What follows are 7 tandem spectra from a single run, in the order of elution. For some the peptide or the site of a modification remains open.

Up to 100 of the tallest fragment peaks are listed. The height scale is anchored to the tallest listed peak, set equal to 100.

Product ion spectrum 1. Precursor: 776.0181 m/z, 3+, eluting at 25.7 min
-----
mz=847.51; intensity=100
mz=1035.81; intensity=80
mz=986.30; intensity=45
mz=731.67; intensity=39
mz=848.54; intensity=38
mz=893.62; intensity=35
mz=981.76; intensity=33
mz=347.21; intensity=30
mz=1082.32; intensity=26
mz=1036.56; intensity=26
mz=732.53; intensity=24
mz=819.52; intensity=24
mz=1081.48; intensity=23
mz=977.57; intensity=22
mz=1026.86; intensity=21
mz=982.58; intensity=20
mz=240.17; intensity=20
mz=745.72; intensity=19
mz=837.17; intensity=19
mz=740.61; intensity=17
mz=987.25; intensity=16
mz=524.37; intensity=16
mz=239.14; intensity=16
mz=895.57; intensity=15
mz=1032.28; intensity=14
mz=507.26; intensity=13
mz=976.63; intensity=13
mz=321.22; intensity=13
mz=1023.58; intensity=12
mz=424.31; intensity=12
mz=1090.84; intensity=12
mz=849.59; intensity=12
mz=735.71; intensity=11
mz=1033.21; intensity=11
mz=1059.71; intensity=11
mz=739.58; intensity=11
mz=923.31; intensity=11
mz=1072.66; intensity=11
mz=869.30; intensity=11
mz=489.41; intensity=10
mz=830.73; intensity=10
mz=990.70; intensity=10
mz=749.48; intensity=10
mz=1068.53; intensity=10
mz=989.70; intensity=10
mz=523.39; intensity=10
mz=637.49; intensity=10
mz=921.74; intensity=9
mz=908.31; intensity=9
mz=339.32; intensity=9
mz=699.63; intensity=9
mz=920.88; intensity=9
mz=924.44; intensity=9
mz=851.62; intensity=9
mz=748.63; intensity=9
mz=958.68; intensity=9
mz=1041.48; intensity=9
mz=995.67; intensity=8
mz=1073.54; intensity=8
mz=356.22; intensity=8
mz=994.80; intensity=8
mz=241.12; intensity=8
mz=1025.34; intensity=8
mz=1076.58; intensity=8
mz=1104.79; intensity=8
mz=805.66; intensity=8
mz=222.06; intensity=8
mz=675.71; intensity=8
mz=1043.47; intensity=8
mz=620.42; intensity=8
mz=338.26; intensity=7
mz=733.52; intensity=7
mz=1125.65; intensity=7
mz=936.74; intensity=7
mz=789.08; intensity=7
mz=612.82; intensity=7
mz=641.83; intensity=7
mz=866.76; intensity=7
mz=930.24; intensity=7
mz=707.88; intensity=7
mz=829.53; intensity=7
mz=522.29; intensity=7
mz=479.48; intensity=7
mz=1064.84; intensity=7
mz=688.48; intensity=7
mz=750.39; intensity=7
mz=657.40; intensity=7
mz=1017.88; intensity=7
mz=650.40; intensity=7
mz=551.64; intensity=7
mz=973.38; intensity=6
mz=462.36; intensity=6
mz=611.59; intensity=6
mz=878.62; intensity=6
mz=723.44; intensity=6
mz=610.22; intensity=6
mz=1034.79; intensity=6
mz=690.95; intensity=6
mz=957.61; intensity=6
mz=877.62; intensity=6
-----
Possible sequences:
* QKVGQLEEQC(cam)QEPC(cam)QDTVK with a sodium ion in place of a proton (+21.982 Da) (unlocalised) 90%
Precursor neutral mass: 2325.032 Da
Interpreted peaks: [(239.14, "b2-H2O+"), (240.17, "b2-NH3+"), (338.26, "b3-H2O+"), (347.21, "y3+"), (356.22, "b3+"), (424.31, "y7++"), (462.36, "y4+"), (524.37, "b5-NH3+"), (675.71, "b11++"), (740.61, "b12++"), (789.08, "b13++"), (837.17, "y13++"), (847.51, "y7+"), (848.54, "y7+ isotope"), (893.62, "y14++"), (957.61, "y15++"), (976.63, "y8+"), (981.76, "b16-H2O++ or b16-NH3++"), (986.30, "y16++"), (990.70, "b16++"), (1035.81, "y17++")]

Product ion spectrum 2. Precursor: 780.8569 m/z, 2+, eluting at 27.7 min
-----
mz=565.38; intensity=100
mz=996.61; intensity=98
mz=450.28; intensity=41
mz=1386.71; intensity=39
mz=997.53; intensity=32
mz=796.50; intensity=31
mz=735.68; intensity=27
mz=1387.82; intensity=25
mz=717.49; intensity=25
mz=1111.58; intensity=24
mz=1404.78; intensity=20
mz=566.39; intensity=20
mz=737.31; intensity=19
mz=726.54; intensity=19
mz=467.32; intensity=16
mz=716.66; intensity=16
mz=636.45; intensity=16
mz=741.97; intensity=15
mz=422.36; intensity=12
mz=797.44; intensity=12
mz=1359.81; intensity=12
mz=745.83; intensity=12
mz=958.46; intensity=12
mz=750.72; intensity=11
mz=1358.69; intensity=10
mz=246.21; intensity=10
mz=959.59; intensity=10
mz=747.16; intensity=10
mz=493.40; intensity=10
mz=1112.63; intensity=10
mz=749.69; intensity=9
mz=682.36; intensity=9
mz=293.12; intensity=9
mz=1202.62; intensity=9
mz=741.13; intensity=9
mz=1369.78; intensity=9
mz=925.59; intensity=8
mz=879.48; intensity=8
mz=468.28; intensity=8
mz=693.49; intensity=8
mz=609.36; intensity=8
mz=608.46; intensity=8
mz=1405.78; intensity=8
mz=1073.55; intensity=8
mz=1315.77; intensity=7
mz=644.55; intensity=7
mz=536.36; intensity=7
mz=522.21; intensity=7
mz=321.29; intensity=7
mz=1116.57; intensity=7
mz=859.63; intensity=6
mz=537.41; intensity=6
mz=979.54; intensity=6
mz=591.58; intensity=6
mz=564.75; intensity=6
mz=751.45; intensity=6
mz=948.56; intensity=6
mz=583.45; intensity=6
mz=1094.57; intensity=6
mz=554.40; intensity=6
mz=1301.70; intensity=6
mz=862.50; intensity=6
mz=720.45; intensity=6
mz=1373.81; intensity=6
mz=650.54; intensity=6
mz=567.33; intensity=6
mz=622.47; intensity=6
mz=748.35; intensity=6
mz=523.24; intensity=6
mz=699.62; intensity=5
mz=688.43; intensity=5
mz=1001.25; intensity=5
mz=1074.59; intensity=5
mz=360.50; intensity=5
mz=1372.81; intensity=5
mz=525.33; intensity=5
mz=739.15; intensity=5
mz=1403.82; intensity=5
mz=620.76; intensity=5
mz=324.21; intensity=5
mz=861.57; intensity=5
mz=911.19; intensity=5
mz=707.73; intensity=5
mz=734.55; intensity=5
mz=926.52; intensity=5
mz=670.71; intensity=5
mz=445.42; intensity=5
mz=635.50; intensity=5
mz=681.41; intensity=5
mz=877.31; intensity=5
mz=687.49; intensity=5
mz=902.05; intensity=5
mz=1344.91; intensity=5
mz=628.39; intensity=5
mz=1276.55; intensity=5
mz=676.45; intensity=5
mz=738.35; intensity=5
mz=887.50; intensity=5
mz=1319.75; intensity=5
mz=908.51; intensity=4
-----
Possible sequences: none found
Precursor neutral mass: 1559.699 Da

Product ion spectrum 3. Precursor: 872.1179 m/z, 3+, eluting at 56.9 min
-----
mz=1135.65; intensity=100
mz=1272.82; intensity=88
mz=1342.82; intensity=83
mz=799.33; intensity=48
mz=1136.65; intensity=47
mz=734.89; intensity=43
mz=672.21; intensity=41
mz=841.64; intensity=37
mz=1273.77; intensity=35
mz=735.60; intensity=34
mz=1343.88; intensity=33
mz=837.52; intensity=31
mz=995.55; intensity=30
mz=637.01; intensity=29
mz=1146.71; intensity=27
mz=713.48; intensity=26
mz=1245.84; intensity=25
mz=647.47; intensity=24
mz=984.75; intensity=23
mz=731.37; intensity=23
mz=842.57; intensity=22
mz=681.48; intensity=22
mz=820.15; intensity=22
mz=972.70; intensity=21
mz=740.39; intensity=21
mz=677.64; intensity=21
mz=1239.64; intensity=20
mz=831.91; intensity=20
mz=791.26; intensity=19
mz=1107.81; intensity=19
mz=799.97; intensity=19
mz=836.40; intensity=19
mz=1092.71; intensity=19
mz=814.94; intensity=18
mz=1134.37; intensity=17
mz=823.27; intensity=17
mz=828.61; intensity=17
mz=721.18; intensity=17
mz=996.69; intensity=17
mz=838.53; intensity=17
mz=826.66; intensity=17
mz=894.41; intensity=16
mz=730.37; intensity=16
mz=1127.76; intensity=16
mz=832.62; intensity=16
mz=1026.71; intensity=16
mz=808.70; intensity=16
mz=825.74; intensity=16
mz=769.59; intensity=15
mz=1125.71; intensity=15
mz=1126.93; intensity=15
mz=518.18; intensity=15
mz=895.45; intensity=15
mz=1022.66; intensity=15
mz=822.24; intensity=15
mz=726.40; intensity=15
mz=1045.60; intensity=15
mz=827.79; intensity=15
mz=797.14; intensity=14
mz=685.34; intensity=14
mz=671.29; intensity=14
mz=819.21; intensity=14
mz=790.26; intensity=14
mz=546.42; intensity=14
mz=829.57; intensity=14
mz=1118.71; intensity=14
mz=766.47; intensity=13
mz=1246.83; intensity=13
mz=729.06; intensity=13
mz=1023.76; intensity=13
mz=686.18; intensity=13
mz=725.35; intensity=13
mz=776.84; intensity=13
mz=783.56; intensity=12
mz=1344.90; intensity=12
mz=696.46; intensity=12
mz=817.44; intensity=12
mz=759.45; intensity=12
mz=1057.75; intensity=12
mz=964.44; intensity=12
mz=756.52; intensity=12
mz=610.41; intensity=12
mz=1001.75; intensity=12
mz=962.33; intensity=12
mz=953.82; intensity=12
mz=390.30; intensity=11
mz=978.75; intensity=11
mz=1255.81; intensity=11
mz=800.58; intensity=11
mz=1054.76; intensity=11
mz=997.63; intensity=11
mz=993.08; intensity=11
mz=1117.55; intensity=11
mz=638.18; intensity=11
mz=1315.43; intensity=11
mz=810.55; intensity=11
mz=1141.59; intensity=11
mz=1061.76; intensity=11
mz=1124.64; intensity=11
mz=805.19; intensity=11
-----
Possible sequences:
* RPIEFSEYIHPVC(pam)LPDKETAAK 40%
Precursor neutral mass: 2613.332 Da
Interpreted peaks: [(390.30, "y4+"), (637.01, "b10++"), (647.47, "y6+"), (672.21, "y12++"), (713.48, "b6-NH3+"), (734.89, "b12++"), (797.14, "y14++"), (822.24, "b13++"), (972.70, "y9+"), (984.75, "b16++"), (1022.66, "b8+"), (1118.71, "b9-NH3+"), (1124.64, "y19++"), (1135.65, "b9+"), (1136.65, "b9+ isotope"), (1146.71, "y10+"), (1245.84, "y11+"), (1246.83, "y11+ isotope"), (1272.82, "b10+"), (1273.77, "b10+ isotope"), (1342.82, "y12+"), (1343.88, "y12+ isotope")]

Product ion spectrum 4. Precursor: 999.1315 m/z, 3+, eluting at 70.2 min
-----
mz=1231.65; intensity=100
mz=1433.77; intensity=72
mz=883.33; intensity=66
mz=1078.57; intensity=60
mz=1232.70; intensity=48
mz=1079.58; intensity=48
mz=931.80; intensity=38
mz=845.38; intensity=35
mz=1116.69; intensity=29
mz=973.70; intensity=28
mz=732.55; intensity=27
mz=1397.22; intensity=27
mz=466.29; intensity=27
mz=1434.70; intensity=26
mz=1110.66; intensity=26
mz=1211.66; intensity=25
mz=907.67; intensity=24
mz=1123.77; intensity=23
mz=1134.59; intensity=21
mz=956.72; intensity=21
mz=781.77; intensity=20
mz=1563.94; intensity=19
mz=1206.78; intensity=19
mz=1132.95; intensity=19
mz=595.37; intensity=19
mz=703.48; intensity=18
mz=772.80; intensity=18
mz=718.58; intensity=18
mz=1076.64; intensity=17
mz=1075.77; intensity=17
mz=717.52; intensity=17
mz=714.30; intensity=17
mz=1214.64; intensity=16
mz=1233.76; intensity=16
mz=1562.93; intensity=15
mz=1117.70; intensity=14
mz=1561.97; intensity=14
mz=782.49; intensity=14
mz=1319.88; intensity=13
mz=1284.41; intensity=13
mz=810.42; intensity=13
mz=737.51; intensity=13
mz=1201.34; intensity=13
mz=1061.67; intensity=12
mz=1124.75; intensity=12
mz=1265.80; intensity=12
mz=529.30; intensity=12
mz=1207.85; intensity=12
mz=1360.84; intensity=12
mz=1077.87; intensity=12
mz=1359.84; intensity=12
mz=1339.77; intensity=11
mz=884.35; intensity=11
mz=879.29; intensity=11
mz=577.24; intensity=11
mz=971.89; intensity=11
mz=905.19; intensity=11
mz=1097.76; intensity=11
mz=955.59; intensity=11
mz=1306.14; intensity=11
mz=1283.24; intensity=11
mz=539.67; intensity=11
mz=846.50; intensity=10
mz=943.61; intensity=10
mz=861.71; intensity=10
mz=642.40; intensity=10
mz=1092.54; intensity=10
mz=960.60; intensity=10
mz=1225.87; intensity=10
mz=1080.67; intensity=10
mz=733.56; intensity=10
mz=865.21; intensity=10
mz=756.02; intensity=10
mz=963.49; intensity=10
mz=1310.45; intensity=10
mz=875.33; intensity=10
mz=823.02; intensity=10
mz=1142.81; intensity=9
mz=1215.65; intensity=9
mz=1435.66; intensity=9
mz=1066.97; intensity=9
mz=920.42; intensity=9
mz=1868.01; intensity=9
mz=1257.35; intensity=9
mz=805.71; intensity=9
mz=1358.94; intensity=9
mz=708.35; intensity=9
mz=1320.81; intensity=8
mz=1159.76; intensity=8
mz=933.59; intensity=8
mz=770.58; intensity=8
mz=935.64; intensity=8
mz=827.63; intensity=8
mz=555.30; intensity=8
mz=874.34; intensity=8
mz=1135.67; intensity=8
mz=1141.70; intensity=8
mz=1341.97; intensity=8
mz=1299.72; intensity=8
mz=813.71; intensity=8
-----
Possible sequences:
* GNLEDFFHRN(deam)SDGFFTHKLHEFDGK 70%
* GN(deam)LEDFFHRNSDGFFTHKLHEFDGK 25%
Precursor neutral mass: 2994.373 Da
Interpreted peaks under the best match: [(466.29, "y4+"), (529.30, "b5+"), (595.37, "y5+"), (717.52, "b12++"), (732.55, "y6+"), (733.56, "y6+ isotope"), (845.38, "y7+"), (846.50, "y7+ isotope"), (883.33, "y15++"), (931.80, "b23+++ or y16-H2O++"), (955.59, "y8-H2O+"), (960.60, "b8+"), (973.70, "y8+"), (1110.66, "y9+"), (1116.69, "b9+"), (1117.70, "b9+ isotope"), (1132.95, "b19++"), (1201.34, "b20++"), (1211.66, "y10+"), (1214.64, "b10-NH3+"), (1215.65, "b10-NH3+ isotope"), (1231.65, "b10+"), (1232.70, "b10+ isotope"), (1265.80, "b21++"), (1358.94, "y11+"), (1433.77, "b12+"), (1434.70, "b12+ isotope"), (1562.93, "y13+")]

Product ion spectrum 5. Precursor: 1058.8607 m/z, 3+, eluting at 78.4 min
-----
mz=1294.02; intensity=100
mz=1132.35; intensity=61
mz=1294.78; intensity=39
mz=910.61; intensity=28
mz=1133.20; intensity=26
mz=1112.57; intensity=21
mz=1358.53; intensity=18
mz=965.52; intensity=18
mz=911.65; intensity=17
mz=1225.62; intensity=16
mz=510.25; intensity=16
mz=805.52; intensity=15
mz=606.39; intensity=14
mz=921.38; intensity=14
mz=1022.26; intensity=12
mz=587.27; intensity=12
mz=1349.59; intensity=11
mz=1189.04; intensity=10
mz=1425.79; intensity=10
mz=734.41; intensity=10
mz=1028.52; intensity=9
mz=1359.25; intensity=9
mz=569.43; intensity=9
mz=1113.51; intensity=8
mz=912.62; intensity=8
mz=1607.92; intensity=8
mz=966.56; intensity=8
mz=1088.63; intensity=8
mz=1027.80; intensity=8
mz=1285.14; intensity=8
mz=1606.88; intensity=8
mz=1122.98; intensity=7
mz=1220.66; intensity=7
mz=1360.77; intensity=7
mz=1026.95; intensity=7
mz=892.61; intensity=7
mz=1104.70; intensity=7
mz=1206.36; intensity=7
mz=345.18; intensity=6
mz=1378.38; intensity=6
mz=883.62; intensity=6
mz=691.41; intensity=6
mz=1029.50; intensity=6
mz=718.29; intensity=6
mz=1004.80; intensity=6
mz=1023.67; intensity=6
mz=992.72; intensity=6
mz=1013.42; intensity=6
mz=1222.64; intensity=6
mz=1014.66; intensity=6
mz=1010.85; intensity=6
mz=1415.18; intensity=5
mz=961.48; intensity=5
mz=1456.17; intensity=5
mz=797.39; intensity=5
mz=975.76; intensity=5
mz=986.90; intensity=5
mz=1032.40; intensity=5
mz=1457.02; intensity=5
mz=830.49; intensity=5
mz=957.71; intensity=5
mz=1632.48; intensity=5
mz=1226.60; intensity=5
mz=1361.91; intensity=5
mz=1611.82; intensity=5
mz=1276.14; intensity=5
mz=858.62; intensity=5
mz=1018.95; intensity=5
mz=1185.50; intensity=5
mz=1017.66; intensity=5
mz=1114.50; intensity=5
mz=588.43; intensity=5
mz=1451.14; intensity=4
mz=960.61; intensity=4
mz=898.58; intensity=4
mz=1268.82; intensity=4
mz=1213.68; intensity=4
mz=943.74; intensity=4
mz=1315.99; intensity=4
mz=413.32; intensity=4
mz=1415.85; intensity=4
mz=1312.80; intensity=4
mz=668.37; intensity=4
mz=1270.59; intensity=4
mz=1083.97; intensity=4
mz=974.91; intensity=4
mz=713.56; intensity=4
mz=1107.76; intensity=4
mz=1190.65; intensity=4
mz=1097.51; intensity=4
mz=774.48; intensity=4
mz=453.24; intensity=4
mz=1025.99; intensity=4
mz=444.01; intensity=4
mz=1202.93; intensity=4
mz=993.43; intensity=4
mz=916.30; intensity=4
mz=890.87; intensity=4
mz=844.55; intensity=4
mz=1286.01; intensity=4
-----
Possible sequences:
* SGEALEPLLPQ(deam)RPSLETELFC(cam)AQGEGSTR picked at isotope +1 70%
* SGEALEPLLPQRPSLETELFC(cam)AQGEGSTR picked at isotope +2 20%
Precursor neutral mass: 3173.560 Da (M+1 peak)
Interpreted peaks under the best match: [(345.18, "b4+"), (587.27, "b6+"), (606.39, "y6+"), (734.41, "y7+"), (805.52, "y8+"), (892.61, "b9-H2O+"), (910.61, "b9+ or b17++"), (965.52, "y9+"), (966.56, "y9+ isotope"), (1112.57, "y10+"), (1113.51, "y10+ isotope"), (1132.35, "y20++"), (1189.04, "y21++"), (1220.66, "b22++"), (1225.62, "y11+"), (1226.60, "y11+ isotope"), (1294.02, "y23++"), (1358.53, "y24++")]

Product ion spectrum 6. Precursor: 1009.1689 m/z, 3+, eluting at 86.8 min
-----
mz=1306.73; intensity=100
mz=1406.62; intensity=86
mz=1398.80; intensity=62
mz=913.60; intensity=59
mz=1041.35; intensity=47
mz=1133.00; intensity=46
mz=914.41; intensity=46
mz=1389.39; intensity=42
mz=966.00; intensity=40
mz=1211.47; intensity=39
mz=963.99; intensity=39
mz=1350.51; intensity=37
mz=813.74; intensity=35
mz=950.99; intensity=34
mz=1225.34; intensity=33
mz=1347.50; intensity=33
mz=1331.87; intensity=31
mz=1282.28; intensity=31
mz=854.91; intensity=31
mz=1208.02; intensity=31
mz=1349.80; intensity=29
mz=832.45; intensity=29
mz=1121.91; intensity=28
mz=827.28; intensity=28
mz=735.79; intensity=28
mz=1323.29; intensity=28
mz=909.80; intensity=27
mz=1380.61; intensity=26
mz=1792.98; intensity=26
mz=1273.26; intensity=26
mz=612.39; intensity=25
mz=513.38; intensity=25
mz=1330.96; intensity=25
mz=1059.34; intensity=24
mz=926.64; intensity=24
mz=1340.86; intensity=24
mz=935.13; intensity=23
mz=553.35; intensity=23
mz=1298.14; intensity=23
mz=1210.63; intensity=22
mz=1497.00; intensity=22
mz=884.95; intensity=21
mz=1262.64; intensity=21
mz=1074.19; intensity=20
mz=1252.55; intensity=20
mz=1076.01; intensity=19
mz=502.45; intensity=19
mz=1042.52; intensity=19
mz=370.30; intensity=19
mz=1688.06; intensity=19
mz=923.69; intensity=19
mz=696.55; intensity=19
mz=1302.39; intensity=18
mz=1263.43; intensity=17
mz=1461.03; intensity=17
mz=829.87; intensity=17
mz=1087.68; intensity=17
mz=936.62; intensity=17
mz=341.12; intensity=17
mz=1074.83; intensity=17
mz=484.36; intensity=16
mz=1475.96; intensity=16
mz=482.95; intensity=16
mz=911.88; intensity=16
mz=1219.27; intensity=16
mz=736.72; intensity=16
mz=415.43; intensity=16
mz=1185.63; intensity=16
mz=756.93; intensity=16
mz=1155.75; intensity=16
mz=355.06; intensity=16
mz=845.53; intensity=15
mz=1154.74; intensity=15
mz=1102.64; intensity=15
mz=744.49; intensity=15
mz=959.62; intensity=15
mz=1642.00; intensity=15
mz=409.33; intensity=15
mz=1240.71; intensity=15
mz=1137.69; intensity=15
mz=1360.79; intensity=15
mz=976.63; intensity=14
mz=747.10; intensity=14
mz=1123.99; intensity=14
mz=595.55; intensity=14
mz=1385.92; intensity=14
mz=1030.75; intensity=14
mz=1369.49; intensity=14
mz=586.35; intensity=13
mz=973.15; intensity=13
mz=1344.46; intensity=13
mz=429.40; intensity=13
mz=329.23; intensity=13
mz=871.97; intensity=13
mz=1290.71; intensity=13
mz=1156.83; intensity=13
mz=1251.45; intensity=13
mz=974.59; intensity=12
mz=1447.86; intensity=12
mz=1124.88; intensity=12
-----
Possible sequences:
* TIISSSNENLVQNLKETLQETAQETVN with a sodium ion in place of a proton (+21.982 Da); the site is not settled 90%
Precursor neutral mass: 3024.485 Da
Interpreted peaks: [(415.43, "b4+"), (484.36, "y4+ or b5-H2O+"), (502.45, "b5+"), (612.39, "y5+"), (756.93, "y13++"), (813.74, "y14++"), (832.45, "b8+"), (913.60, "y8+"), (936.62, "b17++"), (1041.35, "y9+"), (1042.52, "y9+ isotope"), (1121.91, "b20++"), (1154.74, "y10+"), (1208.02, "b22++"), (1219.27, "y21++"), (1262.64, "y22++ or b23-H2O++"), (1347.50, "b24++"), (1349.80, "y24++"), (1406.62, "y25++"), (1642.00, "b15+")]

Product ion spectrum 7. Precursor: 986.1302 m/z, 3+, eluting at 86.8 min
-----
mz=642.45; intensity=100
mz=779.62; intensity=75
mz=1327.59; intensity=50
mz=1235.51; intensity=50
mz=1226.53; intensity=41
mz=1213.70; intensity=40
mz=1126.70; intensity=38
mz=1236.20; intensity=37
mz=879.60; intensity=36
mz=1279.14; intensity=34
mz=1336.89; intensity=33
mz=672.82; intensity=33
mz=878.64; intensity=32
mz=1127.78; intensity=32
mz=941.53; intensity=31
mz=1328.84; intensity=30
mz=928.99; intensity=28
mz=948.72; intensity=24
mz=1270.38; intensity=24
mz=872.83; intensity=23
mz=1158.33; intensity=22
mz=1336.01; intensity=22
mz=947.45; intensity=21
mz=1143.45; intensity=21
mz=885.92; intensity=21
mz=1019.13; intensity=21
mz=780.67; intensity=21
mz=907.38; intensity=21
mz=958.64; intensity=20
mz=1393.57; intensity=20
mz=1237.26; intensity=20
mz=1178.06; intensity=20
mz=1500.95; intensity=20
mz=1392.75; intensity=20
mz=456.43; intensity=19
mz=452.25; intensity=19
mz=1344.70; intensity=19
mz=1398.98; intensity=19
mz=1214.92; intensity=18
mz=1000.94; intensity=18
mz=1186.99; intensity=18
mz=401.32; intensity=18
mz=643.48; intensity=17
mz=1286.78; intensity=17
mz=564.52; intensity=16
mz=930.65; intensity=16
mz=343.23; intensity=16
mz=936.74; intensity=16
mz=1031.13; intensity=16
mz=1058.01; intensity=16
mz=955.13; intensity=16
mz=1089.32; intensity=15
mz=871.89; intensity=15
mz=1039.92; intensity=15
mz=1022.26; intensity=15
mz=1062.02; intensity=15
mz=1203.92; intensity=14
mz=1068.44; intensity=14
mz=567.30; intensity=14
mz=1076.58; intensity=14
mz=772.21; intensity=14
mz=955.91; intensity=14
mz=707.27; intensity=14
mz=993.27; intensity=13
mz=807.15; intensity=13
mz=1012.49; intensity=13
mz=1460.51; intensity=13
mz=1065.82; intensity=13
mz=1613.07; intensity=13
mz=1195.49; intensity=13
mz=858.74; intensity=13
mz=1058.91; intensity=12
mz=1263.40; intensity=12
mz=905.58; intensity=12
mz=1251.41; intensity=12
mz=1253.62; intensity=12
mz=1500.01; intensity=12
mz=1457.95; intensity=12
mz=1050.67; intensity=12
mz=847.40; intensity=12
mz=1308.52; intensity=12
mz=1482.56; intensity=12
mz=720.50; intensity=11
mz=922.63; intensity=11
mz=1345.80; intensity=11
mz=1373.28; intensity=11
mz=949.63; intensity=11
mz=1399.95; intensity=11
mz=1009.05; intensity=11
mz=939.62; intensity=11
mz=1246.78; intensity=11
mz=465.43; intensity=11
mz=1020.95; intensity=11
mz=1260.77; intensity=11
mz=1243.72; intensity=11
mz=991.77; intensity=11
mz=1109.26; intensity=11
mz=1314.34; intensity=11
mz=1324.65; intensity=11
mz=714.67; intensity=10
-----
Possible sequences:
* TALDSPSGIDFSDITANSFTVHWIAPR plus a calcium ion in place of two protons (+37.947 Da), site not determined 90%
Precursor neutral mass: 2955.369 Da
Interpreted peaks: [(343.23, "y3+"), (401.32, "b4+"), (456.43, "y4+"), (642.45, "y5+"), (643.48, "y5+ isotope"), (672.82, "b13++"), (720.50, "b14-H2O++"), (779.62, "y6+"), (780.67, "y6+ isotope"), (807.15, "y14++"), (878.64, "y7+"), (1031.13, "b20-H2O++"), (1058.01, "y18++"), (1076.58, "a11+"), (1126.70, "y9+"), (1127.78, "y9+ isotope"), (1143.45, "y20++"), (1158.33, "b22++"), (1213.70, "y10+"), (1235.51, "y22++"), (1251.41, "b23++"), (1392.75, "y25++"), (1613.07, "y14+")]

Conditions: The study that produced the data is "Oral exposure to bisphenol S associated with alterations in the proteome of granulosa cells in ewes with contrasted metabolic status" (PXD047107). Sample origin: Ovis aries. Sample conditions: strain: Ile-de-France; material: granulosa cells from preovulatory follicles; fraction: gel band 1. Proteins were subjected to digestion with trypsin. MS/MS acquired on LTQ Orbitrap Velos. The fragment scans are low resolution (about ±0.5 m/z).